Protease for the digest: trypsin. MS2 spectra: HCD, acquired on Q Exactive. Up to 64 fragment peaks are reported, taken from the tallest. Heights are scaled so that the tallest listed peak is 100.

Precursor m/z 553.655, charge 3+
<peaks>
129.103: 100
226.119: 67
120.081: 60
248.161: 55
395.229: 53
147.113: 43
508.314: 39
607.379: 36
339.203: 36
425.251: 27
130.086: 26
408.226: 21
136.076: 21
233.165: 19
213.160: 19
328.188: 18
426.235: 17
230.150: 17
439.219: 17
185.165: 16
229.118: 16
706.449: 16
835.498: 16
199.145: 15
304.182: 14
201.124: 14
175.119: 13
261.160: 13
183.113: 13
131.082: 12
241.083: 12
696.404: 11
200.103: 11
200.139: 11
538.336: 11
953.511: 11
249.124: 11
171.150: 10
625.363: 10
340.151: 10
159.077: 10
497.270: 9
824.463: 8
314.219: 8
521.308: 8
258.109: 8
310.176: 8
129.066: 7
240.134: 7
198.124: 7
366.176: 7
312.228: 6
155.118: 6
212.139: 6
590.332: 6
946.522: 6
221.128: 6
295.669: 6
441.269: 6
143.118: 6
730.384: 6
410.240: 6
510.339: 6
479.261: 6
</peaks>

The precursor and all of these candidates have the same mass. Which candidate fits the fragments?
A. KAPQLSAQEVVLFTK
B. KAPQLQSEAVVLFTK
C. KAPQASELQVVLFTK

A. Number of matched b and y ions: 14 for A, 10 for B and 9 for C.

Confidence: 99%
Peak annotations:
- y1, 147.11
- y2, 248.16
- y3, 395.23
- y4, 508.31
- y5, 607.38
- y6, 706.45
- y7, 835.50
- b2, 200.14
- b4, 425.25
- b5, 538.34
- b6, 625.36
- b7, 696.40
- b8, 824.46
- b9, 953.51
- y1-H2O, 129.10
- y1-NH3, 130.09
- y2-H2O, 230.15
- y8-NH3, 946.52
- b2-NH3, 183.11
- b4-NH3, 408.23
- b5-NH3, 521.31
- b5-NH3²⁺, 261.16
- b6-H2O²⁺, 304.18
- a5, 510.34
- SA-CO internal, 131.08
- SA internal, 159.08
- VV-CO internal, 171.15
- VL-CO internal, 185.17
- PQ-CO internal, 198.12
- VV internal, 199.15
- AQ internal, 200.10
- LS internal, 201.12
- VL internal, 213.16
- FT-CO internal, 221.13
- PQ internal, 226.12
- EV internal, 229.12
- FT internal, 249.12
- QE internal, 258.11
- EVV-H2O internal, 310.18
- VVL internal, 312.23
- EVV internal, 328.19
- PQL internal, 339.20
- APQL internal, 410.24
- PQLS internal, 426.24
- EVVL internal, 441.27
- PQLSA internal, 497.27
- immonium F, 120.08